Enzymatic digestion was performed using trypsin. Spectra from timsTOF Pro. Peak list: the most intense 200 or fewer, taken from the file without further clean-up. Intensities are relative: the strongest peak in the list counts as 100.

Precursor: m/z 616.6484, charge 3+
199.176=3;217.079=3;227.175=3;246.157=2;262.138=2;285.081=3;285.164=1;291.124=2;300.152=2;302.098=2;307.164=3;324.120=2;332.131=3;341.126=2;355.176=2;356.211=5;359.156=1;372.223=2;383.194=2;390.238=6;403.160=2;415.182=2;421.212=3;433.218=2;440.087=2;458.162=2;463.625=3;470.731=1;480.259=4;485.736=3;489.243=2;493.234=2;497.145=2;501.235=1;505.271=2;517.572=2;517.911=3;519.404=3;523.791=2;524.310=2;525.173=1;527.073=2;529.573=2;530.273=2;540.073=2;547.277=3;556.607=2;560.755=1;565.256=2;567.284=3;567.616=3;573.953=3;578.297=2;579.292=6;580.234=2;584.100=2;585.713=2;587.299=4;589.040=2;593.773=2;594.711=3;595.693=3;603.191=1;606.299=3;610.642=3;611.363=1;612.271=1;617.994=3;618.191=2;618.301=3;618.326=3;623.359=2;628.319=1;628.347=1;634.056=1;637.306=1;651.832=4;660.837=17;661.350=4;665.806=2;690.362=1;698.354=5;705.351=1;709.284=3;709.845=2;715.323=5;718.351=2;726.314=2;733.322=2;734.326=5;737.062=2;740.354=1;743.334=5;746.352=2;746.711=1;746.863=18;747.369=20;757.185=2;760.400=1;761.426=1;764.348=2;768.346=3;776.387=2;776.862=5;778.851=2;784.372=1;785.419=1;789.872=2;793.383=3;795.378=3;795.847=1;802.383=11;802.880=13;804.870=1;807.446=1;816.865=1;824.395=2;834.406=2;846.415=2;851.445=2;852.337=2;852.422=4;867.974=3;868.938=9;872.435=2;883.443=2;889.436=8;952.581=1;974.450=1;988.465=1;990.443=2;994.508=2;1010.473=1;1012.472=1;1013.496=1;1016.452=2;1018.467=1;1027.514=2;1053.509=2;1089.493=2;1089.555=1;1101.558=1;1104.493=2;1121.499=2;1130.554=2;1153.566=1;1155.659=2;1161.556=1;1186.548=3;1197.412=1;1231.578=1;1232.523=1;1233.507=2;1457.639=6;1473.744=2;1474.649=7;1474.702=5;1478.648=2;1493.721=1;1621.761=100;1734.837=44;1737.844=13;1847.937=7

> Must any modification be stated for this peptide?
No modification to report.

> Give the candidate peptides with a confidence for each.
ILEGDFQRPWTDKDK
Confidence in the match: very strong, 99%

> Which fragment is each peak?
199.176 is a2; 227.175 is b2; 262.138 is y2; 285.164 is internal QR; 300.152 is internal LEG; 302.098 is internal EGD; 356.211 is b3; 359.156 is internal DKD; 372.223 is y3-H2O; 390.238 is y3; 403.160 is internal WTD; 415.182 is internal LEGD; 480.259 is b8²⁺; 578.297 is y9-H2O²⁺; 587.299 is y9²⁺; 606.299 is y5; 610.642 is precursor-H2O³⁺; 651.832 is y10-H2O²⁺; 660.837 is y10²⁺; 709.845 is y11-NH3²⁺; 718.351 is y11²⁺; 743.334 is internal PWTDKD; 746.863 is y12²⁺; 747.369 is y12²⁺ 13C; 802.383 is y13-H2O²⁺; 802.880 is y13-NH3²⁺; 889.436 is y7; 1027.514 is y8-H2O; 1474.702 is y12-H2O; 1621.761 is y13; 1734.837 is y14

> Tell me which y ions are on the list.
y2, y3, y5, y7, y9, y10, y11, y12, y13 and y14.

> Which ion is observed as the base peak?
The peak at m/z 1621.761 is assigned to y13, which represents the last 13 residues (EGDFQRPWTDKDK), charge 1+.

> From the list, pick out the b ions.
b2, b3 and b8.

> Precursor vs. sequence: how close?
theoretical_mz=616.6477; error=+1.1 ppm.